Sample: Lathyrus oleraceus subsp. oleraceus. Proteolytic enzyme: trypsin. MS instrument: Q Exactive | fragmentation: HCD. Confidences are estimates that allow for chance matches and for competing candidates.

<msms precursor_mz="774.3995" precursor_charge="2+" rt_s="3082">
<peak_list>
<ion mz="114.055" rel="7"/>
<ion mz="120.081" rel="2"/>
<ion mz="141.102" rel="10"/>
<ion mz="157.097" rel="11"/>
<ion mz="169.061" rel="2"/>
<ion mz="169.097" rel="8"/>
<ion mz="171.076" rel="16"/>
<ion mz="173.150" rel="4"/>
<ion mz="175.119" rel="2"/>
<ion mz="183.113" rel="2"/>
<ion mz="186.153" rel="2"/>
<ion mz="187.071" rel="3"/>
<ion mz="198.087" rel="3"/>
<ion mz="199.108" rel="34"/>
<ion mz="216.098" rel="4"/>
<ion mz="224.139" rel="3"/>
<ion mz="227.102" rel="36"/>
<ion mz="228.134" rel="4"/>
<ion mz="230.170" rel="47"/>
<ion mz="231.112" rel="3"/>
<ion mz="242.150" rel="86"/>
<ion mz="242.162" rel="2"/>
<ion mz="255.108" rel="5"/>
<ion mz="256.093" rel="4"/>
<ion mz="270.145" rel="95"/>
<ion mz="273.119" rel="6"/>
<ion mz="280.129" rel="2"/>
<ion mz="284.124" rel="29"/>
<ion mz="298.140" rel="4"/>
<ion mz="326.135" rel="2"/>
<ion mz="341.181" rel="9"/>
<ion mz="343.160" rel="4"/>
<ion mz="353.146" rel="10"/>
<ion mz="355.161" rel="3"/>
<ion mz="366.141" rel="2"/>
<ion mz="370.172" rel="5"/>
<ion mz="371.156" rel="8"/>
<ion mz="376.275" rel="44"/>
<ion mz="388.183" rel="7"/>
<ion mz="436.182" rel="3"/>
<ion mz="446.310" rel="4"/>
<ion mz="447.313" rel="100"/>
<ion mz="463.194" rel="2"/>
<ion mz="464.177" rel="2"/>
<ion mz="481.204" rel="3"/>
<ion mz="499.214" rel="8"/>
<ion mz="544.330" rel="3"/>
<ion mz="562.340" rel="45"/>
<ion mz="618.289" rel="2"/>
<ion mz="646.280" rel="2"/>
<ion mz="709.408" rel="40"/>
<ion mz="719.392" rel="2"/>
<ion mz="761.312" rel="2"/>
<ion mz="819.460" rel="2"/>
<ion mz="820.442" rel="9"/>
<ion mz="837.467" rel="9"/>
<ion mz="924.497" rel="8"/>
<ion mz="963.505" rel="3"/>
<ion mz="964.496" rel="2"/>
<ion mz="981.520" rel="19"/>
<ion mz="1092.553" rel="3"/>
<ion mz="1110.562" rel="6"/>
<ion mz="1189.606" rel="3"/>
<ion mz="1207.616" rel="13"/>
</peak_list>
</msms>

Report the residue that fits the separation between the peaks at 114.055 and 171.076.
The peaks are 57.021 apart, matching glycine (G) with residue mass 57.021.

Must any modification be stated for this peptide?
Yes - acetylation on the N-terminus and a TMT 6/10/11-plex tag on K13.

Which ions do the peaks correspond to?
376.275  y1
447.313  y2
562.340  y3
709.408  y4
837.467  y5
924.497  y6
981.520  y7
1110.562  y8
1207.616  y9
114.055  b1
171.076  b2
270.145  b3
341.181  b4
544.330  y3-H2O
819.460  y5-H2O
820.442  y5-NH3
963.505  y7-H2O
964.496  y7-NH3
1092.553  y8-H2O
1189.606  y9-H2O
242.150  a3
141.102  int AP-CO
157.097  int GV
169.061  int EG-H2O
169.097  int AP
187.071  int EG
198.087  int SQ-H2O
199.108  int PE-CO
216.098  int SQ
227.102  int PE
228.134  int GVA
255.108  int GSQ-H2O
273.119  int GSQ
280.129  int APE-H2O
284.124  int PEG
298.140  int APE
355.161  int APEG
371.156  int PEGS
499.214  int PEGSQ
646.280  int PEGSQF
120.081  imm(F)
230.170  intact tag

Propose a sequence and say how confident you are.
[Acetyl]-AGVAPEGSQFDAK[TMT6plex] - firm, 99%